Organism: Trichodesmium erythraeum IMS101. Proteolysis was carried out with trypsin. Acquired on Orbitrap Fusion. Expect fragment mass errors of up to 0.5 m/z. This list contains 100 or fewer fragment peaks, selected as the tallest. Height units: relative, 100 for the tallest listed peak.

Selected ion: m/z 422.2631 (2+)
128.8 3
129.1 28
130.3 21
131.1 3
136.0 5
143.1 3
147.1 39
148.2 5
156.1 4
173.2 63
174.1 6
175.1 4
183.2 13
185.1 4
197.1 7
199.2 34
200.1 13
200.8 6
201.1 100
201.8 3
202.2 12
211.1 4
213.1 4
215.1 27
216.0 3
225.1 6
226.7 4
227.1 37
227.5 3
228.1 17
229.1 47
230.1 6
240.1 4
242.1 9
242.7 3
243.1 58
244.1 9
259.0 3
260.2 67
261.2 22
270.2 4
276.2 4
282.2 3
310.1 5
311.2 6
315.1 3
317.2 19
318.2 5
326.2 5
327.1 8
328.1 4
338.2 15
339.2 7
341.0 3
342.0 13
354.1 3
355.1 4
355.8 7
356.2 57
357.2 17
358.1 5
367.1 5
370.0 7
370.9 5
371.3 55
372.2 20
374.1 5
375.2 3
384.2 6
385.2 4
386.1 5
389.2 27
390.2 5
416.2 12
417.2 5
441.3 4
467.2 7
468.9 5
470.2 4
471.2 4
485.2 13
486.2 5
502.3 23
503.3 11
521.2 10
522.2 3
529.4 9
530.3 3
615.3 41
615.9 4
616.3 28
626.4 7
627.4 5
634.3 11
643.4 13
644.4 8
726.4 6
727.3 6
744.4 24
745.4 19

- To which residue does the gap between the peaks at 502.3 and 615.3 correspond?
  A gap of 113.0 fits leucine or isoleucine (L/I), residue mass 113.1.

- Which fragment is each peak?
  y_1-H2O at 129.1 | y_1 at 147.1 | a_2 at 201.1 | b_2-H2O at 211.1 | b_2 at 229.1 | y_2-H2O at 242.1 | y_2 at 260.2 | b_3 at 342.0 | y_3 at 389.2 | y_3 isotope at 390.2 | y_4 at 502.3 | y_5 at 615.3 | y_6-H2O at 726.4 | y_6 at 744.4

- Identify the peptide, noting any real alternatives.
  VELIELK, confident, 99%